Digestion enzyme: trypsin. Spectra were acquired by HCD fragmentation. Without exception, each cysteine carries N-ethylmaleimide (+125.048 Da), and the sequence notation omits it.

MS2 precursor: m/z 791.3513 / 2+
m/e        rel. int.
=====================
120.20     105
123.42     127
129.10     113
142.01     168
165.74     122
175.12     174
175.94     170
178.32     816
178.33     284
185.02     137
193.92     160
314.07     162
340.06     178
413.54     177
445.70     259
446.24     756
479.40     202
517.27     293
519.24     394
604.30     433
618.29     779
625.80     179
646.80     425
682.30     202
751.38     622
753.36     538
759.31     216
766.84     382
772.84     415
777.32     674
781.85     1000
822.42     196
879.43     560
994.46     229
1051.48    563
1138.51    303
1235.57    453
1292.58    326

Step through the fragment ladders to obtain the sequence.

With m/z 791.3513 and charge 2+, the precursor has a neutral mass of 1580.688 Da.

The y ions, taken from the C-terminus, build up from water plus a proton (19.018):
y1 175.12: +156.10 = R
y ion 446.24: +271.12 = possibly D + R (order not shown)
y ion 517.27: +71.03 = A
y ion 604.30: +87.03 = S
y ion 751.38: +147.08 = F
y ion 822.42: +71.04 = A
y ion 879.43: +57.01 = G
y ion 994.46: +115.03 = D
y ion 1051.48: +57.02 = G
y ion 1138.51: +87.03 = S
y ion 1235.57: +97.06 = P
y ion 1292.58: +57.01 = G
Remaining mass between the last y ion and MH+: 289.12 = a gap that this step does not resolve

The steps fix (289.12 Da)GPSGDGAFSA(271.12 Da)R, where a mass stands for residues that they leave open.

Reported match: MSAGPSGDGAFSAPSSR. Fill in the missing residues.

289.12 = MSA (calculated 289.110)
271.12 = PSS (calculated 271.117)
Its calculated mass is 1580.689 Da, and the precursor gives 1580.688.

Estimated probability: 99%
Fragment ions: 175.12 y1, 446.24 y4, 517.27 y5, 604.30 y6, 751.38 y7, 822.42 y8, 879.43 y9, 994.46 y10, 1051.48 y11, 1138.51 y12, 1235.57 y13, 618.29 y13++, 1292.58 y14, 646.80 y14++